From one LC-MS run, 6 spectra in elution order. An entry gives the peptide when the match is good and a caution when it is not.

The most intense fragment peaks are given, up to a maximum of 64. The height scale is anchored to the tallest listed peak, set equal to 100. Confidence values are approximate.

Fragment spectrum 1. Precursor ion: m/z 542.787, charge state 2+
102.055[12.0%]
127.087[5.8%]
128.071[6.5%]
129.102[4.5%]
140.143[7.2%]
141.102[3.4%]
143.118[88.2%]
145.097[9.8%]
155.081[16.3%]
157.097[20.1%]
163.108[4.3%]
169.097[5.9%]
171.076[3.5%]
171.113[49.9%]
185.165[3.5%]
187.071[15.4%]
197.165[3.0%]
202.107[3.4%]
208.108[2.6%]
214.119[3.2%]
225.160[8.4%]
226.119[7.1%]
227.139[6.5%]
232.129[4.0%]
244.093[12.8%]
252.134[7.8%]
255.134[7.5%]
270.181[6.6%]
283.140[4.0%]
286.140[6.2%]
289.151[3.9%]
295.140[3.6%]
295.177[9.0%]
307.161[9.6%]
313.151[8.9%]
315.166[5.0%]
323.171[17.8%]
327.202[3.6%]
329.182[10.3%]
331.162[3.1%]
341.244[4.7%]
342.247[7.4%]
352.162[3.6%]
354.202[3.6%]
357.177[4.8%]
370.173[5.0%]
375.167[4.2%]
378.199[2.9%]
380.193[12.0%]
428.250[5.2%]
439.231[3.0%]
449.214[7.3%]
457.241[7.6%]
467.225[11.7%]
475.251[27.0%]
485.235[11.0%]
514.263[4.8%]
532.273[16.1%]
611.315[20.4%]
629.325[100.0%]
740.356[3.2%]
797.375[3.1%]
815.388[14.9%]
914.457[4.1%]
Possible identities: none found
Observed mass: 1083.559 Da

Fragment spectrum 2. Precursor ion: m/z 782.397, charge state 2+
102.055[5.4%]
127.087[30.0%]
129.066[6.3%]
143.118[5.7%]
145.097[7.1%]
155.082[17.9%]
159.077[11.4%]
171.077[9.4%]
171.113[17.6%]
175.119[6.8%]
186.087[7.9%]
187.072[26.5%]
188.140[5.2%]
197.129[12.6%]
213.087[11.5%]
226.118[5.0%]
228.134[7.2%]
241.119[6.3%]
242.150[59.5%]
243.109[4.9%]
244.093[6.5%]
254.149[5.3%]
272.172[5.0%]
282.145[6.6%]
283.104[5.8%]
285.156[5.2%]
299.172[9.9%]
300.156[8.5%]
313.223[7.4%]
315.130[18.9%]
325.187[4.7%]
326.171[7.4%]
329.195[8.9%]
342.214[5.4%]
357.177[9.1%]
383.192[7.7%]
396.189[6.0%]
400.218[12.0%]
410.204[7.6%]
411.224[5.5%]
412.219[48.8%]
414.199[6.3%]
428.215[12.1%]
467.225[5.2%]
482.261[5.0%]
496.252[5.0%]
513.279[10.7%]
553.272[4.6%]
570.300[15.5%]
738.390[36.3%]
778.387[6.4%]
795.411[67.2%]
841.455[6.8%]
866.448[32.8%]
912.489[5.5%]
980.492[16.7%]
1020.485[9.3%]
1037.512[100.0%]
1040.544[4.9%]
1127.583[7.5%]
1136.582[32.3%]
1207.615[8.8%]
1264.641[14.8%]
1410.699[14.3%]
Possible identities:
#1 GEIGAVGNAGPAGP(+15.99)AGPR, likely
Observed mass: 1562.779 Da
Interpreted peaks:
102.055[5.4%] [Imm-E]
127.087[30.0%] [GP-CO internal]
129.066[6.3%] [GA internal]
143.118[5.7%] [IG-CO internal]
145.097[7.1%] [unassigned]
155.082[17.9%] [GP internal]
159.077[11.4%] [a2]
171.077[9.4%] [GP(+15.99) internal]
171.113[17.6%] [IG internal]
175.119[6.8%] [y1]
186.087[7.9%] [NA internal]
187.072[26.5%] [b2]
188.140[5.2%] [unassigned]
197.129[12.6%] [unassigned]
213.087[11.5%] [unassigned]
226.118[5.0%] [AGP internal]
228.134[7.2%] [GAV internal]
241.119[6.3%] [unassigned]
242.150[59.5%] [IGA internal]
243.109[4.9%] [GNA internal]
244.093[6.5%] [unassigned]
254.149[5.3%] [unassigned]
272.172[5.0%] [y2]
282.145[6.6%] [b3-H2O]
283.104[5.8%] [unassigned]
285.156[5.2%] [GAVG internal]
299.172[9.9%] [unassigned]
300.156[8.5%] [b3]
313.223[7.4%] [unassigned]
315.130[18.9%] [unassigned]
325.187[4.7%] [unassigned]
326.171[7.4%] [unassigned]
329.195[8.9%] [y3]
342.214[5.4%] [unassigned]
357.177[9.1%] [b4]
383.192[7.7%] [unassigned]
396.189[6.0%] [unassigned]
400.218[12.0%] [a5]
410.204[7.6%] [b5-H2O]
411.224[5.5%] [unassigned]
412.219[48.8%] [unassigned]
414.199[6.3%] [unassigned]
428.215[12.1%] [b5]
467.225[5.2%] [PAGP(+15.99)AG internal]
482.261[5.0%] [unassigned]
496.252[5.0%] [y5-NH3]
513.279[10.7%] [y5]
553.272[4.6%] [y6-NH3]
570.300[15.5%] [y6]
738.390[36.3%] [y8]
778.387[6.4%] [y9-NH3]
795.411[67.2%] [y9]
841.455[6.8%] [unassigned]
866.448[32.8%] [y10]
912.489[5.5%] [unassigned]
980.492[16.7%] [y11]
1020.485[9.3%] [y12-NH3]
1037.512[100.0%] [y12]
1040.544[4.9%] [unassigned]
1127.583[7.5%] [unassigned]
1136.582[32.3%] [y13]
1207.615[8.8%] [y14]
1264.641[14.8%] [y15]
1410.699[14.3%] [unassigned]

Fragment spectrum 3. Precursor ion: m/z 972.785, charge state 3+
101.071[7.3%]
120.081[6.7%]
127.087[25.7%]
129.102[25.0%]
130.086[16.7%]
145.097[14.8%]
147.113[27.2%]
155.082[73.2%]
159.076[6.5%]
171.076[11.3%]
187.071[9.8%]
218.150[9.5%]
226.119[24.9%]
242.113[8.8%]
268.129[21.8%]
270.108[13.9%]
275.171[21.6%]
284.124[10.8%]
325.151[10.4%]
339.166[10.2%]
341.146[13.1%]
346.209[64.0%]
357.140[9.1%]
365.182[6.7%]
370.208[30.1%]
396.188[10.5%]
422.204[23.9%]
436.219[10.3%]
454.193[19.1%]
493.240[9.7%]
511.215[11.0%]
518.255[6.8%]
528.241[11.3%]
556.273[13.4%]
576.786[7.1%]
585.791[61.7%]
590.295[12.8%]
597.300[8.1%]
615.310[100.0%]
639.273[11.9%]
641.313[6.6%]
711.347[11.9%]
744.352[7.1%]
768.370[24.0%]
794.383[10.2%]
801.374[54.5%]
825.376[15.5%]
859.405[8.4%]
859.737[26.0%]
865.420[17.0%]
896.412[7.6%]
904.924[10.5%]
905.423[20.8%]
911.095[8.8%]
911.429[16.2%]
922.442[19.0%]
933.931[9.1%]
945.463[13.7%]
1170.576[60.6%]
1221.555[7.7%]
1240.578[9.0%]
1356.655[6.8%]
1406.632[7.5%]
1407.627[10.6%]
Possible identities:
#1 GEPGPP(+15.99)GPAGFAGPP(+15.99)GADGQP(+15.99)GAKGEPGDAGAK, unlikely
#2 GEP(+15.99)GPPGPAGFAGPP(+15.99)GADGQP(+15.99)GAKGEPGDAGAK, unlikely
#3 GEPGP(+15.99)PGPAGFAGPP(+15.99)GADGQP(+15.99)GAKGEPGDAGAK, unlikely
Observed mass: 2915.333 Da
Interpreted peaks (top candidate):
101.071[7.3%] [Imm-Q]
120.081[6.7%] [Imm-F]
127.087[25.7%] [PG-CO internal]
129.102[25.0%] [y1-H2O]
130.086[16.7%] [y1-NH3]
145.097[14.8%] [unassigned]
147.113[27.2%] [y1]
155.082[73.2%] [PG internal]
159.076[6.5%] [a2]
171.076[11.3%] [P(+15.99)G internal]
187.071[9.8%] [b2]
218.150[9.5%] [y2]
226.119[24.9%] [GPA internal]
242.113[8.8%] [QP(+15.99) internal]
268.129[21.8%] [GPP(+15.99) internal]
270.108[13.9%] [PGD internal]
275.171[21.6%] [y3]
284.124[10.8%] [b3]
325.151[10.4%] [GPP(+15.99)G internal]
339.166[10.2%] [P(+15.99)GPA internal]
341.146[13.1%] [b4]
346.209[64.0%] [y4]
357.140[9.1%] [P(+15.99)GAD internal]
365.182[6.7%] [PGPP(+15.99) internal]
370.208[30.1%] [P(+15.99)GAK internal]
396.188[10.5%] [P(+15.99)GPAG internal]
422.204[23.9%] [PGPP(+15.99)G internal]
436.219[10.3%] [PP(+15.99)GPA internal]
454.193[19.1%] [PP(+15.99)GAD internal]
493.240[9.7%] [PP(+15.99)GPAG internal]
511.215[11.0%] [PP(+15.99)GADG internal]
518.255[6.8%] [y6]
528.241[11.3%] [unassigned]
556.273[13.4%] [P(+15.99)GAKGE internal]
576.786[7.1%] [y13-H2O++]
585.791[61.7%] [y13++]
590.295[12.8%] [unassigned]
597.300[8.1%] [y7-H2O]
615.310[100.0%] [y7]
639.273[11.9%] [unassigned]
641.313[6.6%] [y14-NH3++]
711.347[11.9%] [unassigned]
744.352[7.1%] [y8]
768.370[24.0%] [unassigned]
794.383[10.2%] [unassigned]
801.374[54.5%] [y9]
825.376[15.5%] [unassigned]
859.405[8.4%] [unassigned]
859.737[26.0%] [unassigned]
865.420[17.0%] [unassigned]
896.412[7.6%] [y20-NH3++]
904.924[10.5%] [y20++]
905.423[20.8%] [y20++ iso1]
911.095[8.8%] [unassigned]
911.429[16.2%] [unassigned]
922.442[19.0%] [unassigned]
933.931[9.1%] [unassigned]
945.463[13.7%] [unassigned]
1170.576[60.6%] [y13]
1221.555[7.7%] [unassigned]
1240.578[9.0%] [unassigned]
1356.655[6.8%] [unassigned]
1406.632[7.5%] [unassigned]
1407.627[10.6%] [unassigned]

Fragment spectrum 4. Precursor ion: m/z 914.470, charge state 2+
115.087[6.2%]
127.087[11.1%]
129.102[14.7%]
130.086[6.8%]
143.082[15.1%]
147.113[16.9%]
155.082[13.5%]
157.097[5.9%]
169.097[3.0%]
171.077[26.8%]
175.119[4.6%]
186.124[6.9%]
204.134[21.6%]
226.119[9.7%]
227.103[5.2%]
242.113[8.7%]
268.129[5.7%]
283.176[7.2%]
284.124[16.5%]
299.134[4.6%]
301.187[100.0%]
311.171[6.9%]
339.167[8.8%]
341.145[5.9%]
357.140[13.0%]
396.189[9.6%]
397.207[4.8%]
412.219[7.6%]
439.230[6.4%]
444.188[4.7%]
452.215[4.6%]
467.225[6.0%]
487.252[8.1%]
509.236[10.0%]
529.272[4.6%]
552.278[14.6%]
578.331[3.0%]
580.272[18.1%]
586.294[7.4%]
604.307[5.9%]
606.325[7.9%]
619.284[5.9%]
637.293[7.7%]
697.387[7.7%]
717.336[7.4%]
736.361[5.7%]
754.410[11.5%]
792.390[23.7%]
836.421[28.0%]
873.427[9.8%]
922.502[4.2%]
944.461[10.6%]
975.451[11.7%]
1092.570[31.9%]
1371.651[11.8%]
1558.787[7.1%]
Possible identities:
#1 VGP(+15.99)P(+15.99)GPAGAP(+15.99)GPAGPLGEPGK, possible
#2 VGPP(+15.99)GP(+15.99)AGAP(+15.99)GPAGPLGEPGK, unlikely
Observed mass: 1826.925 Da
Interpreted peaks (top candidate):
115.087[6.2%] [unassigned]
127.087[11.1%] [GP-CO internal]
129.102[14.7%] [a2]
130.086[6.8%] [y1-NH3]
143.082[15.1%] [GP(+15.99)-CO internal]
147.113[16.9%] [y1]
155.082[13.5%] [GP internal]
157.097[5.9%] [b2]
169.097[3.0%] [PA internal]
171.077[26.8%] [GP(+15.99) internal]
175.119[4.6%] [unassigned]
186.124[6.9%] [y2-H2O]
204.134[21.6%] [y2]
226.119[9.7%] [GPA internal]
227.103[5.2%] [P(+15.99)P(+15.99) internal]
242.113[8.7%] [GAP(+15.99) internal]
268.129[5.7%] [P(+15.99)GP internal]
283.176[7.2%] [y3-H2O]
284.124[16.5%] [GP(+15.99)P(+15.99) internal]
299.134[4.6%] [GAP(+15.99)G internal]
301.187[100.0%] [y3]
311.171[6.9%] [unassigned]
339.167[8.8%] [P(+15.99)GPA internal]
341.145[5.9%] [GP(+15.99)P(+15.99)G internal]
357.140[13.0%] [unassigned]
396.189[9.6%] [P(+15.99)GPAG internal]
397.207[4.8%] [PLGE internal]
412.219[7.6%] [y4-H2O]
439.230[6.4%] [unassigned]
444.188[4.7%] [unassigned]
452.215[4.6%] [P(+15.99)P(+15.99)GPA internal]
467.225[6.0%] [P(+15.99)GPAGA internal]
487.252[8.1%] [y5]
509.236[10.0%] [P(+15.99)P(+15.99)GPAG internal]
529.272[4.6%] [unassigned]
552.278[14.6%] [unassigned]
578.331[3.0%] [unassigned]
580.272[18.1%] [unassigned]
586.294[7.4%] [unassigned]
604.307[5.9%] [unassigned]
606.325[7.9%] [unassigned]
619.284[5.9%] [unassigned]
637.293[7.7%] [unassigned]
697.387[7.7%] [y7]
717.336[7.4%] [unassigned]
736.361[5.7%] [b9]
754.410[11.5%] [y8]
792.390[23.7%] [unassigned]
836.421[28.0%] [y19++]
873.427[9.8%] [unassigned]
922.502[4.2%] [y10]
944.461[10.6%] [unassigned]
975.451[11.7%] [unassigned]
1092.570[31.9%] [y12]
1371.651[11.8%] [unassigned]
1558.787[7.1%] [y18]

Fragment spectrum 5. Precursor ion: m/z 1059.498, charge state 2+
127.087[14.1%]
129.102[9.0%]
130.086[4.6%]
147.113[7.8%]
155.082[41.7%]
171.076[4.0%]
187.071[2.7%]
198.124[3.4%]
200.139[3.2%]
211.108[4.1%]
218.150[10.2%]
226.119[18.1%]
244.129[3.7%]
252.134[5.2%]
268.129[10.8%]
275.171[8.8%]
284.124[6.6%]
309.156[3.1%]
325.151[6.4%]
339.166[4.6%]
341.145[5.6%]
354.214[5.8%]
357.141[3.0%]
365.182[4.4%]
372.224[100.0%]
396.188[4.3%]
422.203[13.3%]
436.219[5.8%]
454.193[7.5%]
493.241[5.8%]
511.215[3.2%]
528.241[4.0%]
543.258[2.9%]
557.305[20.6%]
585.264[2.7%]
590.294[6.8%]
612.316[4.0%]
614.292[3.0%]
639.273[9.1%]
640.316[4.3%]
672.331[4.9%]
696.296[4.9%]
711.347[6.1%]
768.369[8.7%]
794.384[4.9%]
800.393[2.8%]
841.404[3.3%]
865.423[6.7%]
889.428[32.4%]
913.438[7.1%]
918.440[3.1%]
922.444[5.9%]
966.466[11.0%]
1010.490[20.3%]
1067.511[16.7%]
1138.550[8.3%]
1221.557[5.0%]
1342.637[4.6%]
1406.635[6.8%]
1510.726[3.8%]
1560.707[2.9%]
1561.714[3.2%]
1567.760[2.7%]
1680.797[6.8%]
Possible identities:
#1 GEPGPP(+15.99)GPAGFAGPP(+15.99)GADGQPGAK, likely
Observed mass: 2116.981 Da
Interpreted peaks:
127.087[14.1%] [PG-CO internal]
129.102[9.0%] [y1-H2O]
130.086[4.6%] [y1-NH3]
147.113[7.8%] [y1]
155.082[41.7%] [PG internal]
171.076[4.0%] [P(+15.99)G internal]
187.071[2.7%] [b2]
198.124[3.4%] [QP-CO internal]
200.139[3.2%] [y2-H2O]
211.108[4.1%] [PP(+15.99) internal]
218.150[10.2%] [y2]
226.119[18.1%] [QP internal]
244.129[3.7%] [unassigned]
252.134[5.2%] [PGP internal]
268.129[10.8%] [GPP(+15.99) internal]
275.171[8.8%] [y3]
284.124[6.6%] [b3]
309.156[3.1%] [unassigned]
325.151[6.4%] [GPP(+15.99)G internal]
339.166[4.6%] [P(+15.99)GPA internal]
341.145[5.6%] [b4]
354.214[5.8%] [y4-H2O]
357.141[3.0%] [P(+15.99)GAD internal]
365.182[4.4%] [PGPP(+15.99) internal]
372.224[100.0%] [y4]
396.188[4.3%] [P(+15.99)GPAG internal]
422.203[13.3%] [PGPP(+15.99)G internal]
436.219[5.8%] [PP(+15.99)GPA internal]
454.193[7.5%] [PP(+15.99)GAD internal]
493.241[5.8%] [PP(+15.99)GPAG internal]
511.215[3.2%] [PP(+15.99)GADG internal]
528.241[4.0%] [unassigned]
543.258[2.9%] [P(+15.99)GPAGF internal]
557.305[20.6%] [y6]
585.264[2.7%] [unassigned]
590.294[6.8%] [unassigned]
612.316[4.0%] [unassigned]
614.292[3.0%] [unassigned]
639.273[9.1%] [unassigned]
640.316[4.3%] [unassigned]
672.331[4.9%] [y7]
696.296[4.9%] [unassigned]
711.347[6.1%] [unassigned]
768.369[8.7%] [unassigned]
794.384[4.9%] [unassigned]
800.393[2.8%] [y9]
841.404[3.3%] [unassigned]
865.423[6.7%] [unassigned]
889.428[32.4%] [y20++]
913.438[7.1%] [y10]
918.440[3.1%] [unassigned]
922.444[5.9%] [unassigned]
966.466[11.0%] [y22++]
1010.490[20.3%] [y11]
1067.511[16.7%] [y12]
1138.550[8.3%] [y13]
1221.557[5.0%] [unassigned]
1342.637[4.6%] [y15]
1406.635[6.8%] [unassigned]
1510.726[3.8%] [y17]
1560.707[2.9%] [unassigned]
1561.714[3.2%] [unassigned]
1567.760[2.7%] [y18]
1680.797[6.8%] [y19]

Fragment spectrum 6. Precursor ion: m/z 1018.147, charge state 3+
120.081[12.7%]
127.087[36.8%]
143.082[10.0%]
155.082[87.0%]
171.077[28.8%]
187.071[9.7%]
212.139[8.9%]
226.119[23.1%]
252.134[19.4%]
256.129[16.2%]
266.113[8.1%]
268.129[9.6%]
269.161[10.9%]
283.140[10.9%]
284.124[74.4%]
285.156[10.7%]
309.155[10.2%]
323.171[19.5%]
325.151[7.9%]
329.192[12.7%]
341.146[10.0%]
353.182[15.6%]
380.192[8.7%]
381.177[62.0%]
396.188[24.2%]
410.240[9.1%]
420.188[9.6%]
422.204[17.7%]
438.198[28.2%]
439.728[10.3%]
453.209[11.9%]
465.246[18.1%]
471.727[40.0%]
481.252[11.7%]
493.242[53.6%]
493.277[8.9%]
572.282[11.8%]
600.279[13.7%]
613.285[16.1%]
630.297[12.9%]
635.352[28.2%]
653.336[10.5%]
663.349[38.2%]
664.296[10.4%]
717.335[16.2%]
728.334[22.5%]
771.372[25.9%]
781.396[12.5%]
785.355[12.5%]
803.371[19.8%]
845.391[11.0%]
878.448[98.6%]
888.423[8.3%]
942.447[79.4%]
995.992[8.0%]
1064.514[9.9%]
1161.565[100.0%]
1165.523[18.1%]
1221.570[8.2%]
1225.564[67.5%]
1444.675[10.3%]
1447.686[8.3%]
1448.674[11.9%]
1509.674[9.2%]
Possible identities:
#1 GLP(+15.99)GPPGAP(+15.99)GPQGFQGPPGEPGEPGASGPM(+15.99)GPR, unlikely
#2 GLP(+15.99)GPPGAP(+15.99)GPQGFQGPPGEPGEPGASGP(+15.99)MGPR, unlikely
Observed mass: 3051.419 Da
Interpreted peaks (top candidate):
120.081[12.7%] [Imm-F]
127.087[36.8%] [unassigned]
143.082[10.0%] [unassigned]
155.082[87.0%] [unassigned]
171.077[28.8%] [unassigned]
187.071[9.7%] [unassigned]
212.139[8.9%] [unassigned]
226.119[23.1%] [PGA internal]
252.134[19.4%] [GPP internal]
256.129[16.2%] [unassigned]
266.113[8.1%] [PGE-H2O internal]
268.129[9.6%] [P(+15.99)GP internal]
269.161[10.9%] [unassigned]
283.140[10.9%] [GPQ internal]
284.124[74.4%] [PGE internal]
285.156[10.7%] [unassigned]
309.155[10.2%] [GPPG internal]
323.171[19.5%] [b4-H2O]
325.151[7.9%] [unassigned]
329.192[12.7%] [y3]
341.146[10.0%] [GEPG internal]
353.182[15.6%] [unassigned]
380.192[8.7%] [QGPP internal]
381.177[62.0%] [PPGE internal]
396.188[24.2%] [P(+15.99)GPQ internal]
410.240[9.1%] [unassigned]
420.188[9.6%] [unassigned]
422.204[17.7%] [P(+15.99)GPPG internal]
438.198[28.2%] [PGEPG internal]
439.728[10.3%] [y10-CH4SO++]
453.209[11.9%] [P(+15.99)GPQG internal]
465.246[18.1%] [unassigned]
471.727[40.0%] [y10++]
481.252[11.7%] [unassigned]
493.242[53.6%] [P(+15.99)GPPGA internal]
493.277[8.9%] [unassigned]
572.282[11.8%] [unassigned]
600.279[13.7%] [P(+15.99)GPQGF internal]
613.285[16.1%] [y13++]
630.297[12.9%] [y6]
635.352[28.2%] [a8]
653.336[10.5%] [y7-CH4SO]
663.349[38.2%] [b8]
664.296[10.4%] [unassigned]
717.335[16.2%] [y7]
728.334[22.5%] [unassigned]
771.372[25.9%] [y17-CH4SO++]
781.396[12.5%] [y9-CH4SO]
785.355[12.5%] [unassigned]
803.371[19.8%] [y17++]
845.391[11.0%] [y9]
878.448[98.6%] [y10-CH4SO]
888.423[8.3%] [unassigned]
942.447[79.4%] [y10]
995.992[8.0%] [unassigned]
1064.514[9.9%] [y12-CH4SO]
1161.565[100.0%] [y13-CH4SO]
1165.523[18.1%] [unassigned]
1221.570[8.2%] [unassigned]
1225.564[67.5%] [y13]
1444.675[10.3%] [y16-CH4SO]
1447.686[8.3%] [b16]
1448.674[11.9%] [unassigned]
1509.674[9.2%] [unassigned]

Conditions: Source organism: Homo sapiens. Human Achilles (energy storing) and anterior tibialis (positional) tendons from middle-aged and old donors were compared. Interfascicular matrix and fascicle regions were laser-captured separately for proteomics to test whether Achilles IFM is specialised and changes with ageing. Experimental condition: material: Achilles tendon; extract: fascicle (laser capture). Protease: trypsin. The spectra were recorded on Q Exactive.